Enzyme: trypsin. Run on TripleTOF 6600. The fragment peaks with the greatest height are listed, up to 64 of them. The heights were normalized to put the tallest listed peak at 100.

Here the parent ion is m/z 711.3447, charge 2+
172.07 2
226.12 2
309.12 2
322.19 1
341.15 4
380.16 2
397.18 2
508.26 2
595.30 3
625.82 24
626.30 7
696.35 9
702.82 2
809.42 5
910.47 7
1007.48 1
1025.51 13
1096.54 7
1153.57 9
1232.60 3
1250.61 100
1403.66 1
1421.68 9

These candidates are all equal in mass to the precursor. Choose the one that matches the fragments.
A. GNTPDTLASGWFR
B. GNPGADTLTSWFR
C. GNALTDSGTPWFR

GNPGADTLTSWFR, listed as B.

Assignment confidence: near certain
Marked peaks:
172.07 → b2
226.12 → PGA internal
309.12 → b4-NH3
322.19 → y2
380.16 → b5-NH3
397.18 → b5
508.26 → y3
595.30 → y4
625.82 → y11²⁺
696.35 → y5
702.82 → precursor-NH3²⁺
809.42 → y6
910.47 → y7
1007.48 → y8-H2O
1025.51 → y8
1096.54 → y9
1153.57 → y10
1232.60 → y11-H2O
1250.61 → y11
1421.68 → precursor